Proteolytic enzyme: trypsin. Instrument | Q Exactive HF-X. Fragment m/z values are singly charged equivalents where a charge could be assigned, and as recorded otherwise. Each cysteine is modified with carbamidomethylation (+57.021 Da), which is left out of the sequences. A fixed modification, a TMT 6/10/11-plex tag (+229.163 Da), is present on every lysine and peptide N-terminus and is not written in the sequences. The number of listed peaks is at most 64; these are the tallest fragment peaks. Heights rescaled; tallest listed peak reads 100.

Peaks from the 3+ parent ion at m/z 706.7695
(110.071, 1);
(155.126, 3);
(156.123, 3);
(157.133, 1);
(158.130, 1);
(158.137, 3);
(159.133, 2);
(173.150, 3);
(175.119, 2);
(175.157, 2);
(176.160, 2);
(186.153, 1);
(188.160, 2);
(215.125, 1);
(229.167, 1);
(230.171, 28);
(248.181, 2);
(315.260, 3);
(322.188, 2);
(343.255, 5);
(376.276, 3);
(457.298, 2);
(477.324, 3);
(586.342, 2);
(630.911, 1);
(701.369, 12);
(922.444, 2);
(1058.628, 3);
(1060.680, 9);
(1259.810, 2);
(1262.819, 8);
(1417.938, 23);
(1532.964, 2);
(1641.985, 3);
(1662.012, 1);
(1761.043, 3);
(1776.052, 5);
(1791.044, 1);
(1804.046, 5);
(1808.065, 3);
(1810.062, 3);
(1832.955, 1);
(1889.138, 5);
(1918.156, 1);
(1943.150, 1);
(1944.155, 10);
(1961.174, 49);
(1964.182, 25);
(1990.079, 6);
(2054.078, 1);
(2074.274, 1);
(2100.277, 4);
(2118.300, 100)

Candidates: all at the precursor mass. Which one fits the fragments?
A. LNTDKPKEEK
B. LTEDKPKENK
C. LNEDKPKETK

Result: C, LNEDKPKETK. Matching b and y ions: 5 for A, 3 for B and 13 for C.

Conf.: confident, 99%
Ions assigned: 230.171: intact tag; 315.260: a1; 343.255: b1; 376.276: y1; 457.298: b2; 477.324: y2; 586.342: b3; 701.369: b4; 1058.628: b5; 1060.680: y5; 1417.938: y6; 1532.964: y7; 1641.985: b8; 1662.012: y8; 1776.052: y9; 2118.300: p